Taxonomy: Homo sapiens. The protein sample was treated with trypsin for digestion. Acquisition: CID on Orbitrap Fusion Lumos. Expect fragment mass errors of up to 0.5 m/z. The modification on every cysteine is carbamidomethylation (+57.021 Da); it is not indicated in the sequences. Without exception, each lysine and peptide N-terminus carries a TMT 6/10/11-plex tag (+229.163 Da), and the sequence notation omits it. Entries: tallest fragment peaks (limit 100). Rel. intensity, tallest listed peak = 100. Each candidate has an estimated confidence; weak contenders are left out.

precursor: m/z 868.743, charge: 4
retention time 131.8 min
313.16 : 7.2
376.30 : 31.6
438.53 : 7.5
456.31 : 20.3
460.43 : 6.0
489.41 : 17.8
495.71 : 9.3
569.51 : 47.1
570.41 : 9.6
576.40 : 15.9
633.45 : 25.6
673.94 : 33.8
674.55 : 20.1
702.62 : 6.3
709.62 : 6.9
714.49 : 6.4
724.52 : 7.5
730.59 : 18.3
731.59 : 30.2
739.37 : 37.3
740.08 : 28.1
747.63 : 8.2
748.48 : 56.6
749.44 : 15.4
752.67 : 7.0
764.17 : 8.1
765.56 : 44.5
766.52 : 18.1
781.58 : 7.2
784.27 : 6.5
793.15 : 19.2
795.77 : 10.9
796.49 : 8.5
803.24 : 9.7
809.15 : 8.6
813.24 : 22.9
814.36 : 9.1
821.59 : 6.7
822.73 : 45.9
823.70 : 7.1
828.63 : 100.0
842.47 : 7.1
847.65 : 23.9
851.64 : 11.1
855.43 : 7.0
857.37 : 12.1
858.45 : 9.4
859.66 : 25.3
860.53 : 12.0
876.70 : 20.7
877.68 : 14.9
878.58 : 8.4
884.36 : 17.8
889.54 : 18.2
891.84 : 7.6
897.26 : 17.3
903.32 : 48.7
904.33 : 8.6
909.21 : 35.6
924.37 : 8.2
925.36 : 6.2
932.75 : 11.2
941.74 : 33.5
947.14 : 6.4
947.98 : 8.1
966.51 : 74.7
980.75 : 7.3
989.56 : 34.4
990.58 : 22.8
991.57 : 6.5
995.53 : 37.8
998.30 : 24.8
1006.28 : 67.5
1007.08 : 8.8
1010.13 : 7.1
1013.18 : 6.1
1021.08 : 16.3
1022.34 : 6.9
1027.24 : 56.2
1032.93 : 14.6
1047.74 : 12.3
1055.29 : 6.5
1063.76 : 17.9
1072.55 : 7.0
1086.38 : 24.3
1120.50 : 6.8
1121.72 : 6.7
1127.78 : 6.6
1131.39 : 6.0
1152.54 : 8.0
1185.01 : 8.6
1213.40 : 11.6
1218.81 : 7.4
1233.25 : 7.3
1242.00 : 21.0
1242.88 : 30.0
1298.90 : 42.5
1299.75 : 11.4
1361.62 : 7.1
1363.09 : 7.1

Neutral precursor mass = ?
Computed: 3470.943 Da. Method: (m/z − 1.00728) × 4.

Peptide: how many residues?
A total of 26 residues.

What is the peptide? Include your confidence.
LILPVGPAGGNQMLEQYDKLQDGSIK (confident)

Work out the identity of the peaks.
y1	376.30
y2	489.41
y3	576.40
y4	633.45
y5	748.48
y7	989.56
y9^2+	731.59
y10^2+	813.24
y12^2+	941.74
y13^2+	998.30
y15^2+	1127.78
y16^2+	1185.01
y17^2+	1213.40
y17^3+	809.15
y20^3+	884.36
y21^3+	903.32
b2	456.31
b3	569.51
b5	765.56
b6	822.73
b9	1047.74
b11	1218.81
b13^2+	739.37
b20^2+	1298.90
b5-H2O	747.63
b15-H2O^2+	851.64
y8^2+ or b12^2+	673.94
b17^2+ or y24^3+	1006.28
y14^2+ or b18^2+	1063.76
y18^2+ or b19^2+	1242.00
b3 iso1	570.41
y5 iso1	749.44
b5 iso1	766.52
b6 iso1	823.70
y7 iso1	990.58

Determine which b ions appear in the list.
b2, b3, b5, b6, b9, b11, b13 and b20.

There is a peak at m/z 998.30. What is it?
The peak at m/z 998.30 is the ion y13^2+, which here means the last 13 residues (LEQYDKLQDGSIK), charge 2+.